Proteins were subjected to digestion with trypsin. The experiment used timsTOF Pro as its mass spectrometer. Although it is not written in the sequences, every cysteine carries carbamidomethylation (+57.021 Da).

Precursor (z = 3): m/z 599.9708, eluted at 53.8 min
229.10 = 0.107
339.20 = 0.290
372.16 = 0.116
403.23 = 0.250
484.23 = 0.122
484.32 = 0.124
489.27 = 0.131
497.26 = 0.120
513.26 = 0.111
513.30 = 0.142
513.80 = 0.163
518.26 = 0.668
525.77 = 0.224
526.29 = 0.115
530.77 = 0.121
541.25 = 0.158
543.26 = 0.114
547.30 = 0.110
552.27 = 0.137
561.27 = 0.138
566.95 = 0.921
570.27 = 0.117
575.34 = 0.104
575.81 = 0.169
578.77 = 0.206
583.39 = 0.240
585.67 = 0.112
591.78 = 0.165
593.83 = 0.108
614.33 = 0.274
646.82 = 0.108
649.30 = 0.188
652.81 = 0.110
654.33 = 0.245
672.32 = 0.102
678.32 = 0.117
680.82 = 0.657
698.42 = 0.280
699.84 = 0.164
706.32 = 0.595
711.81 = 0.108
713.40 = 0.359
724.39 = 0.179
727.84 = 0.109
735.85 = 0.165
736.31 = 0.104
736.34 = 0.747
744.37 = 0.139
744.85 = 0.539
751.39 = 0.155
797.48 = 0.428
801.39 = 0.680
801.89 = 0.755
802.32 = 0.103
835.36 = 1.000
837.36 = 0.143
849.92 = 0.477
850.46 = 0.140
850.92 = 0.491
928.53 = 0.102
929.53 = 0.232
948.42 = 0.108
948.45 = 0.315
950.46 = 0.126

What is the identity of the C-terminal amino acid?
K, lysine.

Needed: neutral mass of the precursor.
Evaluating 3 × (m/z − 1.00728) gives 1796.891 Da.

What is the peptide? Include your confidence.
VPLQGFAHLEGMN(+0.98)GAQK, confident

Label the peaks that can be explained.
403.23  y4
518.26  y5
649.30  y6
706.32  y7
835.36  y8
948.45  y9
543.26  y10(2+)
578.77  y11(2+)
680.82  y13(2+)
744.85  y14(2+)
801.39  y15(2+)
849.92  y16(2+)
566.95  y16(3+)
713.40  b7
850.46  b8
570.27  y11-NH3(2+)
735.85  y14-H2O(2+)
736.34  y14-NH3(2+)
339.20  internal PLQ
614.33  internal PLQGFA
801.89  y15(2+)+i